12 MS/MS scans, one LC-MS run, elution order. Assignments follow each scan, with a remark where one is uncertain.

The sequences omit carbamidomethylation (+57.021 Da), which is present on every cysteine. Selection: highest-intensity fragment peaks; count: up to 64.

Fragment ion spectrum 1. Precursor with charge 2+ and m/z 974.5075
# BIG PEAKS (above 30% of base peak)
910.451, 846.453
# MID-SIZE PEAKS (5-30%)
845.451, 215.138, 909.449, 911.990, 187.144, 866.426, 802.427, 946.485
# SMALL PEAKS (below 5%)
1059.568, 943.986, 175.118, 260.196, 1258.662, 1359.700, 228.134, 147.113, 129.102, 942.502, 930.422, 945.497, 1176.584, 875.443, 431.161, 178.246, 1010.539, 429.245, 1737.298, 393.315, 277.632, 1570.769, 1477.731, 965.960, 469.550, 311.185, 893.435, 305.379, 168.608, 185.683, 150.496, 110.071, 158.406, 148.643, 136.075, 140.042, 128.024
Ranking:
- TLVQM[+15.9949]TAQLAQKDN[+0.9840]ELK: tentative, 50%
- TLVQM[+15.9949]TAQLAQ[+0.9840]KDNELK: tentative, 45%
The peaks do not settle the modification site.
Peaks accounted for for the leading candidate: 129.102 y1-H2O | 147.113 y1 | 187.144 a2 | 215.138 b2 | 260.196 y2 | 875.443 y7 | 942.502 precursor-CH4SO++ | 946.485 y8 | 1059.568 y9 | 1258.662 y11 | 1359.700 y12

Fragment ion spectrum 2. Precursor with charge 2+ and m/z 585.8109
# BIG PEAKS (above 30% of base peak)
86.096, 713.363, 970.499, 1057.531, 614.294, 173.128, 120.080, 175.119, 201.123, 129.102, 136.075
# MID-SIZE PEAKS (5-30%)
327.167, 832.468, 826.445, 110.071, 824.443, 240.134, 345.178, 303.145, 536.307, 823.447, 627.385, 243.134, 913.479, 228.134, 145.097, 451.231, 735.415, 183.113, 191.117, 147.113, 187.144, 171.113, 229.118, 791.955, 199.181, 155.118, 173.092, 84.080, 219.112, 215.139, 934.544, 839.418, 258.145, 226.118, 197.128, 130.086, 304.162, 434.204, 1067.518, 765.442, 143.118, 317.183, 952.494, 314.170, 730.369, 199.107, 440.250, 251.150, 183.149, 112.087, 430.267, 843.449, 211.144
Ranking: unknown

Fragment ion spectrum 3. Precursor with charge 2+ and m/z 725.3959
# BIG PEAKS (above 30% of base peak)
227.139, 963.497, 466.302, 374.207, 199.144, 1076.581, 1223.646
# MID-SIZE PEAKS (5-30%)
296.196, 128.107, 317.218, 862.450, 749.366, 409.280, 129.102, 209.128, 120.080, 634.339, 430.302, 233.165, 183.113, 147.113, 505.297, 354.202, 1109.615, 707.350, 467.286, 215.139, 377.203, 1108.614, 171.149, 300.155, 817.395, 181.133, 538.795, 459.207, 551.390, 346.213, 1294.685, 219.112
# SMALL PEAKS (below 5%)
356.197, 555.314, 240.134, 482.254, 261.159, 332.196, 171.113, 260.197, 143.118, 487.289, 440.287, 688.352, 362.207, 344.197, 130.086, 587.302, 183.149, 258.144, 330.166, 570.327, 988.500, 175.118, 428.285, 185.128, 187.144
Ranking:
- [+42.0106]-LAFITIDEKTEK: leaning, 80%
Peaks accounted for: 120.080 immonium F | 128.107 a1 | 129.102 y1-H2O | 130.086 y1-NH3 | 147.113 y1 | 187.144 int IT-CO | 199.144 a2 | 209.128 b2-H2O | 215.139 int IT | 219.112 int AF | 227.139 b2 | 233.165 int FI-CO | 258.144 y2-H2O | 261.159 int FI | 330.166 int TID | 332.196 int AFI | 344.197 int FIT-H2O | 346.213 a3 | 356.197 b3-H2O | 362.207 int FIT | 374.207 b3 | 377.203 y3 | 459.207 int TIDE | 482.254 y8++ | 487.289 b4 | 505.297 y4 | 538.795 y9++ | 570.327 b5-H2O | 634.339 y5 | 749.366 y6 | 862.450 y7 | 963.497 y8 | 1076.581 y9 | 1223.646 y10 | 1294.685 y11

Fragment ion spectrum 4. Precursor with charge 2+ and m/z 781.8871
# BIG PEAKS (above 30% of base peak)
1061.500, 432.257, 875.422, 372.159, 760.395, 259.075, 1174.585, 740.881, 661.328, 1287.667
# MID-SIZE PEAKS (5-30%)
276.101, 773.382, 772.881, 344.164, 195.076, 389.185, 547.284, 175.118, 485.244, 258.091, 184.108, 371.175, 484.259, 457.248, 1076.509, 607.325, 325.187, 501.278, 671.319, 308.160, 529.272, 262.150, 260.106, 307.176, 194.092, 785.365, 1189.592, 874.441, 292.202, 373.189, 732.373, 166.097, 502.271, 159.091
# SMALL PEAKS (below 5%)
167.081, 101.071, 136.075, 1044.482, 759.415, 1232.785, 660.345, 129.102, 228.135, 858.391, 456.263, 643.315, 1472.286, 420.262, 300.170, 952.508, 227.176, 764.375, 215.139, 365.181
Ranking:
- QM[+15.9949]LLWDVNN[+0.9840]GISR: confident, 99%
Peaks accounted for: 101.071 a1 | 159.091 immonium W | 175.118 y1 | 227.176 int LL | 258.091 b2-H2O | 259.075 b2-NH3 | 262.150 y2 | 276.101 b2 | 300.170 int LW | 325.187 b3-CH4SO | 371.175 b3-H2O | 372.159 b3-NH3 | 389.185 b3 | 432.257 y4 | 484.259 b4-H2O | 485.244 b4-NH3 | 502.271 b4 | 529.272 y5-H2O | 547.284 y5 | 643.315 y6-H2O | 661.328 y6 | 671.319 b5-NH3 | 760.395 y7 | 772.881 precursor-H2O++ | 773.382 precursor-H2O++ isotope | 785.365 b6-H2O | 858.391 y8-NH3 | 875.422 y8 | 1044.482 y9-NH3 | 1061.500 y9 | 1174.585 y10 | 1287.667 y11

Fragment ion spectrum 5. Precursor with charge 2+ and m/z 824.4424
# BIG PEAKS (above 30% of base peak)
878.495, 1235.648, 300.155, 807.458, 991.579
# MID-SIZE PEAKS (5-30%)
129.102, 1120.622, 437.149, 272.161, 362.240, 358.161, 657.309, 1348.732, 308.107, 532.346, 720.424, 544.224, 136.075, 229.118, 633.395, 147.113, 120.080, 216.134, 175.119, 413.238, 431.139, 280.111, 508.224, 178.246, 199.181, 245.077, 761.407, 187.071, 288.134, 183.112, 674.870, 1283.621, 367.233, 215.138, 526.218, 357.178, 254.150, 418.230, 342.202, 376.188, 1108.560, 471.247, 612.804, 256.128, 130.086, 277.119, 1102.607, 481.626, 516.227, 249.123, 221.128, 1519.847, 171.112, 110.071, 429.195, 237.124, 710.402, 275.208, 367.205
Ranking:
- ADIIN[+0.9840]EIASSTGISKK: confident, 99%
Peaks accounted for: 129.102 y1-H2O | 130.086 y1-NH3 | 147.113 y1 | 171.112 int GI | 187.071 b2 | 216.134 int SK | 229.118 int DI | 245.077 int N[+0.9840]E | 272.161 a3 | 275.208 y2 | 300.155 b3 | 342.202 int DII | 358.161 int IN[+0.9840]E | 362.240 y3 | 413.238 b4 | 429.195 int N[+0.9840]EIA | 471.247 int IIN[+0.9840]E | 532.346 y5 | 633.395 y6 | 657.309 b6 | 674.870 y13++ | 720.424 y7 | 807.458 y8 | 878.495 y9 | 991.579 y10 | 1102.607 y11-H2O | 1120.622 y11 | 1235.648 y12 | 1348.732 y13

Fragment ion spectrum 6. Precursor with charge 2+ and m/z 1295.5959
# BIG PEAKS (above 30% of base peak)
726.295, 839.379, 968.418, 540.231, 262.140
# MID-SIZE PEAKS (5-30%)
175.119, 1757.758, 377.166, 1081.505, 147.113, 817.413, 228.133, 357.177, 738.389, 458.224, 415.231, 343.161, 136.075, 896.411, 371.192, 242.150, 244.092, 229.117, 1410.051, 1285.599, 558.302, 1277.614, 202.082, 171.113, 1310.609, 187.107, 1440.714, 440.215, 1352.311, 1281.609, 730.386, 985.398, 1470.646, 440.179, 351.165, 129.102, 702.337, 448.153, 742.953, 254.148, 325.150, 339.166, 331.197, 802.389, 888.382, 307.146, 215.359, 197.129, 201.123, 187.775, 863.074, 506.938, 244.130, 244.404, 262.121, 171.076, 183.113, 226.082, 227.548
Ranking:
- VSSSLTSGLTADCTQLEIGEYDDK with an M+1 precursor: confident, 99%
Peaks accounted for: 129.102 y1-H2O | 136.075 immonium Y | 147.113 y1 | 171.113 int GL | 183.113 int SL-H2O | 187.107 b2 | 201.123 int SL | 242.150 int QL | 244.130 y2-H2O | 262.140 y2 | 343.161 b4-H2O | 371.192 int QLE | 377.166 y3 | 540.231 y4 | 726.295 y6 | 839.379 y7 | 968.418 y8 | 1081.505 y9 | 1310.609 y11 | 1470.646 y12 | 1757.758 y15

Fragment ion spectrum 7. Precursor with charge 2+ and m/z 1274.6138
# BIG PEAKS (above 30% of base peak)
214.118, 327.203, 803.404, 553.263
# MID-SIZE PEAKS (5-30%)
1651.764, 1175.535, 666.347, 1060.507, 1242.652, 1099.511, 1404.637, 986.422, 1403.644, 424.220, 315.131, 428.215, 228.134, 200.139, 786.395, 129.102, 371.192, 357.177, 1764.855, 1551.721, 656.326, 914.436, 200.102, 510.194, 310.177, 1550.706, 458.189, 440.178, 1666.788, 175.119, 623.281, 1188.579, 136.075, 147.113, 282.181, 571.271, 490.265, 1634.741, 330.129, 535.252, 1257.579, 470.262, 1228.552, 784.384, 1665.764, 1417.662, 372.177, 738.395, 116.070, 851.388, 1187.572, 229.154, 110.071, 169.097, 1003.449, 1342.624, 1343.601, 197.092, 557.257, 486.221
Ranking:
- VNIE[+14.0157]DAQITFEVDEQHIENYK: fairly confident, 85%
Peaks accounted for: 110.071 immonium H | 129.102 y1-H2O | 136.075 immonium Y | 147.113 y1 | 197.092 b2-NH3 | 200.102 int AQ | 200.139 int NI-CO | 214.118 b2 | 228.134 int NI | 310.177 y2 | 315.131 int DAQ | 327.203 b3 | 330.129 int E[+14.0157]DA | 357.177 int IEN | 371.192 int NIE[+14.0157] | 372.177 int IE[+14.0157]D | 424.220 y3 | 428.215 int DAQI | 458.189 int E[+14.0157]DAQ | 470.262 b4 | 486.221 int NIE[+14.0157]D | 490.265 int QITF | 510.194 int DEQH | 535.252 y4-H2O | 553.263 y4 | 656.326 b6 | 666.347 y5 | 784.384 b7 | 803.404 y6 | 914.436 y7-NH3 | 1060.507 y8 | 1175.535 y9 | 1403.644 y11 | 1404.637 y11 isotope | 1550.706 y12 | 1551.721 y12 isotope | 1634.741 y13-NH3 | 1651.764 y13 | 1764.855 y14

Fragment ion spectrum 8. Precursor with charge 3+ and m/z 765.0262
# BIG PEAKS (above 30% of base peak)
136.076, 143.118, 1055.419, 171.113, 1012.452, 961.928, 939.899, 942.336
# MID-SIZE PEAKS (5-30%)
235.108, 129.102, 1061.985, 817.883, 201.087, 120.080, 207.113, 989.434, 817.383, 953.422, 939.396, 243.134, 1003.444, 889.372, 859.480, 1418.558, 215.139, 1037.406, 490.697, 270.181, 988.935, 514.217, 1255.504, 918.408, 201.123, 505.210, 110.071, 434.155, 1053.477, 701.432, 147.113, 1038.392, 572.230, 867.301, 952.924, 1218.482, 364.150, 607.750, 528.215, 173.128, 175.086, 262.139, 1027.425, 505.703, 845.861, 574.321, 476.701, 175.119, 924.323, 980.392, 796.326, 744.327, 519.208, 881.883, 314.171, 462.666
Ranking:
- GIVTSSDIAGNFYNEIALQDK with a calcium ion in place of two protons (+37.947 Da) (unlocalised): tentative, 40%
Peaks accounted for: 120.080 immonium F | 129.102 y1-H2O | 136.076 immonium Y | 143.118 a2 | 147.113 y1 | 171.113 b2 | 173.128 int VT-CO | 201.123 int VT | 215.139 int EI-CO | 243.134 int EI | 262.139 y2 | 270.181 b3 | 314.171 int EIA | 574.321 y5 | 918.408 y16++ | 952.924 y17-H2O++ | 953.422 y17-H2O++ isotope | 961.928 y17++ | 1003.444 y18-H2O++ | 1012.452 y18++ | 1053.477 y19-NH3++ | 1061.985 y19++

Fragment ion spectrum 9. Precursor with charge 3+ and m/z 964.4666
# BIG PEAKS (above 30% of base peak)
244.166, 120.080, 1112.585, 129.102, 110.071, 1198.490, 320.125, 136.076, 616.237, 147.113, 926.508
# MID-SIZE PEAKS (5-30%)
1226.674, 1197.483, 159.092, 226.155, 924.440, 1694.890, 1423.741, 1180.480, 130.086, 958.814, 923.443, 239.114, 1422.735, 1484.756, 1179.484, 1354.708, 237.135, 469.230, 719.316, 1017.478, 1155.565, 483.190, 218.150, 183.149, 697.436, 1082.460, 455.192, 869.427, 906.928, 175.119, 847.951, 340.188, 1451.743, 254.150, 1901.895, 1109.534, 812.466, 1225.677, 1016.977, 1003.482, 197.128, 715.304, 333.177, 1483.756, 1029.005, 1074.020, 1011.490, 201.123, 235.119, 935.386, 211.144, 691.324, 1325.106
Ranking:
- GDFYVHTDFDPLEEIWNDRPSIPK with an M+1 precursor: fairly confident, 90%
Peaks accounted for: 110.071 immonium H | 120.080 immonium F | 129.102 y1-H2O | 130.086 y1-NH3 | 136.076 immonium Y | 147.113 y1 | 159.092 immonium W | 183.149 int PL-CO | 201.123 int SI | 211.144 int PL | 226.155 y2-H2O | 237.135 int VH | 239.114 int HT | 244.166 y2 | 320.125 b3 | 340.188 int PLE | 455.192 a4 | 469.230 int PLEE | 483.190 b4 | 691.324 a6 | 697.436 y6 | 719.316 b6 | 812.466 y7 | 926.508 y8 | 935.386 b8 | 1082.460 b9 | 1112.585 y9 | 1179.484 b10-H2O | 1180.480 b10-H2O isotope | 1197.483 b10 | 1198.490 b10 isotope | 1225.677 y10 | 1226.674 y10 isotope | 1354.708 y11 | 1483.756 y12 | 1484.756 y12 isotope

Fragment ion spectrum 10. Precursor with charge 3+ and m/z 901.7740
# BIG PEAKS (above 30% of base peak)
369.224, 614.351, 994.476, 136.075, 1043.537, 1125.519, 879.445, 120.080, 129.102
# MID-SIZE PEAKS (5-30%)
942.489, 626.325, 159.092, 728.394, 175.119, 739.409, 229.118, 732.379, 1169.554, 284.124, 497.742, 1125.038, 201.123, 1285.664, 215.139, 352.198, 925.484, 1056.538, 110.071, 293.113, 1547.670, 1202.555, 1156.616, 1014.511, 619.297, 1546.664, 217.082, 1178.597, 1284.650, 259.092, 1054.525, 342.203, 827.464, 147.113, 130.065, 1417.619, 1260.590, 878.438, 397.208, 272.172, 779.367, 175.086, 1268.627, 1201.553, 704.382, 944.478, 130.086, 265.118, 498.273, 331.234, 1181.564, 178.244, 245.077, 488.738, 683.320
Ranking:
- QRYGNLFDMYEEITDVNPGELAK with an M+1 precursor: fairly confident, 90%
Peaks accounted for: 120.080 immonium F | 129.102 y1-H2O | 130.086 y1-NH3 | 136.075 immonium Y | 147.113 y1 | 201.123 y2-NH3 | 215.139 int IT | 217.082 int TD | 259.092 int EE | 265.118 int YE-CO | 284.124 int PGE | 293.113 int YE | 331.234 y3 | 397.208 int PGEL | 488.738 b8-H2O++ | 497.742 b8++ | 614.351 y6 | 619.297 b5 | 704.382 a6 | 728.394 y7 | 732.379 b6 | 827.464 y8 | 879.445 b7 | 942.489 y9 | 994.476 b8 | 1043.537 y10 | 1125.519 b9 | 1156.616 y11 | 1268.627 y12-NH3 | 1285.664 y12 | 1417.619 b11 | 1546.664 b12 | 1547.670 b12 isotope

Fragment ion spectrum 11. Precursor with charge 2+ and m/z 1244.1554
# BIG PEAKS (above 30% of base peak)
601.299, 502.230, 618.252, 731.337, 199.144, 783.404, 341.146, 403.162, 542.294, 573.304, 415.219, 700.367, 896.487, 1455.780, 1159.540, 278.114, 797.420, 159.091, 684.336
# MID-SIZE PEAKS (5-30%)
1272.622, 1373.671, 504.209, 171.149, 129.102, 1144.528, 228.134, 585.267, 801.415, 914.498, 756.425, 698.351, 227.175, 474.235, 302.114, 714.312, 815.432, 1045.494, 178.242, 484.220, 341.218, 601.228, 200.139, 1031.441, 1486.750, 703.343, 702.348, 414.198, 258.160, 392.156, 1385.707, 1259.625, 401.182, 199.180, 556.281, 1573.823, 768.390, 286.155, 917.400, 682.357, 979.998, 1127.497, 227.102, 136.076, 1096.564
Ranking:
- VVTDWVTIKPNTTPENYNILIG: fairly confident, 90%
Peaks accounted for: 136.076 immonium Y | 159.091 immonium W | 171.149 a2 | 199.144 b2 | 341.146 int PEN | 341.218 int NIL | 392.156 int NYN | 401.182 int DWV | 403.162 int TDW | 414.198 int PNTT | 415.219 b4 | 502.230 int VTDW | 504.209 int PENY | 573.304 a5 | 601.299 b5 | 618.252 int PENYN | 682.357 b6-H2O | 700.367 b6 | 731.337 int PENYNI | 783.404 b7-H2O | 801.415 b7 | 896.487 b8-H2O | 914.498 b8 | 979.998 b17++ | 1455.780 b13 | 1573.823 y14

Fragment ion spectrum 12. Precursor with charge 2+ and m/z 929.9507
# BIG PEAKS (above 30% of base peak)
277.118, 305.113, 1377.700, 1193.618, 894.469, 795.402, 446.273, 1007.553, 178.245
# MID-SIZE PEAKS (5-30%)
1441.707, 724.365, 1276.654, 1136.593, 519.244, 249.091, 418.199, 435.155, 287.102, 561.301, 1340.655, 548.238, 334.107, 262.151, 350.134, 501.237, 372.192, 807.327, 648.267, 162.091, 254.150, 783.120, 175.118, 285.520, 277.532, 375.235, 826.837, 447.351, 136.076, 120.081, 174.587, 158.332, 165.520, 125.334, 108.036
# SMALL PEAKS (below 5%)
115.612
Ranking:
- [+42.0106]-DFITM[+15.9949]GELVAYDAISR: leaning, 80%
Peaks accounted for: 120.081 immonium F | 136.076 immonium Y | 175.118 y1 | 249.091 int TM[+15.9949] | 262.151 y2 | 277.118 a2 | 287.102 b2-H2O | 305.113 b2 | 334.107 int M[+15.9949]GE | 350.134 int AYD | 375.235 y3 | 418.199 b3 | 435.155 int TM[+15.9949]GE | 446.273 y4 | 501.237 b4-H2O | 519.244 b4 | 561.301 y5 | 648.267 b5-H2O | 724.365 y6 | 795.402 y7 | 894.469 y8 | 1007.553 y9 | 1136.593 y10 | 1193.618 y11 | 1276.654 y12-CH4SO | 1340.655 y12 | 1377.700 y13-CH4SO | 1441.707 y13

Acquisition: The sample was taken from Prevotella intermedia ATCC 25611 = DSM 20706. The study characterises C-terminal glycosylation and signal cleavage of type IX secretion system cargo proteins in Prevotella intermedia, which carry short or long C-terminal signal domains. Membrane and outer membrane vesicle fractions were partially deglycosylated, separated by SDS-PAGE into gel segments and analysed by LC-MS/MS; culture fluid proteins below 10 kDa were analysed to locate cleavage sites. Cleaved with trypsin. Spectrometer: Orbitrap Fusion Lumos.